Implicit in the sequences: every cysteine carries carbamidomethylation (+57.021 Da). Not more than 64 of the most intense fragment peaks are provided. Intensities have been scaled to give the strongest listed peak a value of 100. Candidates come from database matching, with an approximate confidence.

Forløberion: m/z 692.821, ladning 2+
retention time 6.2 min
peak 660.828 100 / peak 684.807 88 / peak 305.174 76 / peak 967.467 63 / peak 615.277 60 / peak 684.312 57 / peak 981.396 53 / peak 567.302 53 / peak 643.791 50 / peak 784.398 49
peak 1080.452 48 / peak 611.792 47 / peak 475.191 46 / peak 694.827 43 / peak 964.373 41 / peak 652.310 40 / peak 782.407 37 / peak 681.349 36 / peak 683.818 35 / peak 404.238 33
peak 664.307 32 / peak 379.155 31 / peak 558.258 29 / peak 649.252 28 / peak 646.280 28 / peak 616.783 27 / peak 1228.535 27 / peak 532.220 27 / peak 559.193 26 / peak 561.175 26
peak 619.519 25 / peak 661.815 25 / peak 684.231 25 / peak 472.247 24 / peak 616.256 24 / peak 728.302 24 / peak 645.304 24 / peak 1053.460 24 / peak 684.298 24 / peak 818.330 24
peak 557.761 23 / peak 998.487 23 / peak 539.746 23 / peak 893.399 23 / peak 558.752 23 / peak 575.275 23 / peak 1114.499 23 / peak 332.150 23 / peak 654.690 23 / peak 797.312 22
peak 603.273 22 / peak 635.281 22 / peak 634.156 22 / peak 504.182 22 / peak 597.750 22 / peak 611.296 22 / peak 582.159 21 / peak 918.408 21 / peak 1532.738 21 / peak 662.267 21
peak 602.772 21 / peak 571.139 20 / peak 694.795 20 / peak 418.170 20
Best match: VGNM[Oxidation]GQTNYVASK (99%)
Share of listed intensity explained: 36% | Bonds covered: 9 of 12 | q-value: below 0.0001
Annotation: [(305.174, "y3"), (967.467, "y9"), (684.312, "precursor-NH3 2+"), (981.396, "b9"), (567.302, "y5"), (1080.452, "b10"), (475.191, "b5"), (964.373, "b9-NH3"), (782.407, "y7"), (681.349, "y6"), (683.818, "precursor-H2O 2+"), (404.238, "y4"), (379.155, "int TNY"), (558.258, "y10 2+ isotope"), (1228.535, "y11"), (818.330, "b8"), (557.761, "y10 2+"), (1114.499, "y10"), (418.170, "b4")]

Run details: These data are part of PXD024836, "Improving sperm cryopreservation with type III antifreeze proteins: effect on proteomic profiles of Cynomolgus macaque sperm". Digestion protease: trypsin. Instrument = timsTOF Pro.